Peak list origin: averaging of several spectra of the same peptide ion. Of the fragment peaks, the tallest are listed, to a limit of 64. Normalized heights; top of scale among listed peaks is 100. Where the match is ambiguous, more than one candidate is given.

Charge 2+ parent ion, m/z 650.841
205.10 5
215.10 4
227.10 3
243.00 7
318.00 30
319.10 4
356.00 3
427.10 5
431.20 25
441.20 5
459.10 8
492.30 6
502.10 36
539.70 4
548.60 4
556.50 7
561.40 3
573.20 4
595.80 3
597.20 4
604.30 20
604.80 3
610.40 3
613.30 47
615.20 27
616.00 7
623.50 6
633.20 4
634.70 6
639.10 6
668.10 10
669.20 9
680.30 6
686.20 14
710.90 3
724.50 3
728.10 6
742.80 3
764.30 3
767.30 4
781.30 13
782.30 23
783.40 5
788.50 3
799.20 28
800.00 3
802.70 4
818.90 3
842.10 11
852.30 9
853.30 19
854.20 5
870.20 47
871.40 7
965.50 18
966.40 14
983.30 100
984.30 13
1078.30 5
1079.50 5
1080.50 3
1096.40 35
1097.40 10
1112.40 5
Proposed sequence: GNTGENLLALLEG
Confidence in the match: 99%
Modifications: none | Cleavages seen: 7 of 12 | Order not fixed by the main ion series: G1-E5, E12-G13
What each peak is: [(318.00, "y3"), (431.20, "y4"), (459.10, "b5"), (502.10, "y5"), (573.20, "b6"), (597.20, "y6-H2O"), (615.20, "y6"), (668.10, "b7-H2O"), (686.20, "b7"), (781.30, "b8-H2O"), (799.20, "b8"), (852.30, "b9-H2O"), (853.30, "b9-NH3"), (854.20, "b9-NH3 isotope"), (870.20, "b9"), (983.30, "b10"), (984.30, "b10 isotope"), (1096.40, "b11"), (1097.40, "b11 isotope"), (1112.40, "y11-NH3")]

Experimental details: In terms of species, the sample is from Escherichia coli. Dissociation method: CID. Expect fragment mass errors of up to 0.5 m/z.